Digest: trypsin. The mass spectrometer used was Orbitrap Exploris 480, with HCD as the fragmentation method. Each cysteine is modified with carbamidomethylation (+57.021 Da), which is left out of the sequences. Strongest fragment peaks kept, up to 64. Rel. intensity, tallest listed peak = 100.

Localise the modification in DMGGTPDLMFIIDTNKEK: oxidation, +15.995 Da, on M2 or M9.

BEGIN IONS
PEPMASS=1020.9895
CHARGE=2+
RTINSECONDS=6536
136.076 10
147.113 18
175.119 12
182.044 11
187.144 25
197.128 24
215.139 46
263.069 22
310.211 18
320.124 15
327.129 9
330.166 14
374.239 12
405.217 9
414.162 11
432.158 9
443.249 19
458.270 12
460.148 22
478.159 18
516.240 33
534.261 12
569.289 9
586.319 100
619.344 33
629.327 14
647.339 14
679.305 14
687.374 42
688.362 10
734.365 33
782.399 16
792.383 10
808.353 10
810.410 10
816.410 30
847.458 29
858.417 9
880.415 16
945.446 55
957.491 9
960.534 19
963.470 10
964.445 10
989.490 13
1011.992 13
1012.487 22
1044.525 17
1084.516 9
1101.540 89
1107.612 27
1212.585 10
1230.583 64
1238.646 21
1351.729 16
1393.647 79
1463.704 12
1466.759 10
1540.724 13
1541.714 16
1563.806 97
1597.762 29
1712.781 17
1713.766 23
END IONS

The signal assigned to b2 at 263.069, y10 at 1238.646 and y13 at 1563.806 is compatible with M2 and not with M9. The modification is located at M2, i.e. DM(ox)GGTPDLMFIIDTNKEK.

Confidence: 99%
Peak labels: 147.113 [y1 +K], 619.344 [y5], 734.365 [y6 +D], 847.458 [y7 +I], 960.534 [y8 +I], 1107.612 [y9 +F], 1238.646 [y10 +M], 1351.729 [y11 +L], 1466.759 [y12 +D], 1563.806 [y13 +P], 782.399 [y13++], 963.470 [y17++], 263.069 [b2 +DM(ox)], 478.159 [b5 +GGT], 414.162 [b5-CH4SO], 460.148 [b5-H2O], 1011.992 [prec-H2O++], 1012.487 [prec-NH3++], 330.166 [IDT internal]
Likely co-fragmented peptide: ITLDGFYEGVEETPDNIK (2+), giving 215.139 [b2], 374.239 [y3], 443.249 [b4], 586.319 [y5], 647.339 [b6], 816.410 [y7], 945.446 [y8], 1044.525 [y9], 1101.540 [y10], 1230.583 [y11], 1393.647 [y12], 1540.724 [y13]